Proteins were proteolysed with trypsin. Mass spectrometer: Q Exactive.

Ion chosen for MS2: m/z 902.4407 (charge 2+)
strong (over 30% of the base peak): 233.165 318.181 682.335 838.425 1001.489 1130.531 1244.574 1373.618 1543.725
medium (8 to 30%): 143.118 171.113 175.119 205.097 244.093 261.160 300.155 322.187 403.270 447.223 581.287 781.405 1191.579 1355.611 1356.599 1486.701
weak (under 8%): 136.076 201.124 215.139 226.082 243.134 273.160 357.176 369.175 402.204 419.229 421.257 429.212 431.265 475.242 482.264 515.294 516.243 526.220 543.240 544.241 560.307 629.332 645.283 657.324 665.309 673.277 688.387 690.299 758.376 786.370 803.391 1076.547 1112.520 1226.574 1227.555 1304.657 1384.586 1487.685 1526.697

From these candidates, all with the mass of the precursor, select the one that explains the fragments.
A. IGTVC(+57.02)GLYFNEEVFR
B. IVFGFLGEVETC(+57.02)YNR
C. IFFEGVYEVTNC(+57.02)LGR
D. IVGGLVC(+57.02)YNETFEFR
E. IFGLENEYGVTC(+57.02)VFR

Final answer: E, IFGLENEYGVTC(+57.02)VFR.

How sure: confident, 99%
Peak annotations:
- 136.076: imm. Y
- 143.118: internal-GL-CO
- 171.113: internal-GL
- 175.119: y1
- 201.124: internal-VT
- 205.097: internal-FG
- 215.139: internal-LE-CO
- 226.082: internal-EN-H2O
- 233.165: a2
- 243.134: internal-LE
- 244.093: internal-EN
- 261.160: b2
- 300.155: internal-GLE
- 318.181: b3
- 322.187: y2
- 357.176: internal-LEN
- 403.270: a4
- 421.257: y3
- 431.265: b4
- 447.223: internal-FGLE
- 560.307: b5
- 581.287: y4
- 657.324: b6-NH3
- 665.309: y5-NH3
- 682.335: y5
- 781.405: y6
- 786.370: b7-NH3
- 803.391: b7
- 838.425: y7
- 1001.489: y8
- 1112.520: y9-H2O
- 1130.531: y9
- 1226.574: y10-H2O
- 1227.555: y10-NH3
- 1244.574: y10
- 1355.611: y11-H2O
- 1356.599: y11-NH3
- 1373.618: y11
- 1486.701: y12
- 1526.697: y13-NH3
- 1543.725: y13